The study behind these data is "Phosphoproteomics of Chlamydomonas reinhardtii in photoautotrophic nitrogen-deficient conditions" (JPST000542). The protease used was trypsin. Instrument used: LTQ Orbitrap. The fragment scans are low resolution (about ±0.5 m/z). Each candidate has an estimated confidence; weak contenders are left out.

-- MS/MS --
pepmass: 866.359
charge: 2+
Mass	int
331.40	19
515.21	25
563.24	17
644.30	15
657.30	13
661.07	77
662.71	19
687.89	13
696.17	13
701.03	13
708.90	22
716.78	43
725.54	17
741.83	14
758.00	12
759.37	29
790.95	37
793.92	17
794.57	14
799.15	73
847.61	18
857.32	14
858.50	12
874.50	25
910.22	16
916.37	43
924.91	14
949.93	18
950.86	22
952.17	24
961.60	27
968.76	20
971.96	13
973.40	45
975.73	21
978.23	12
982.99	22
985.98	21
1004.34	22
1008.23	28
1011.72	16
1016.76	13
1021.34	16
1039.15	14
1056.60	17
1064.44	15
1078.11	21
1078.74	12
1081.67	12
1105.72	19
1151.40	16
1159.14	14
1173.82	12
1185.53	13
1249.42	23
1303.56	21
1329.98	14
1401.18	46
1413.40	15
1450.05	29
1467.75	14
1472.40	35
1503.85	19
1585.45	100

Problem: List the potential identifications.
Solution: [Gln->pyro-Glu]-QLES[Phospho]GT[Phospho]VDDELAALK (high)

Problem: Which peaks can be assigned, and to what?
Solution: 515.21 -> y5 | 644.30 -> y6 | 661.07 -> b6-H3PO4 | 759.37 -> y7 | 874.50 -> y8 | 973.40 -> y9 | 1056.60 -> y10-H3PO4 | 1303.56 -> b12-H3PO4 | 1401.18 -> b12 | 1472.40 -> b13 | 1585.45 -> b14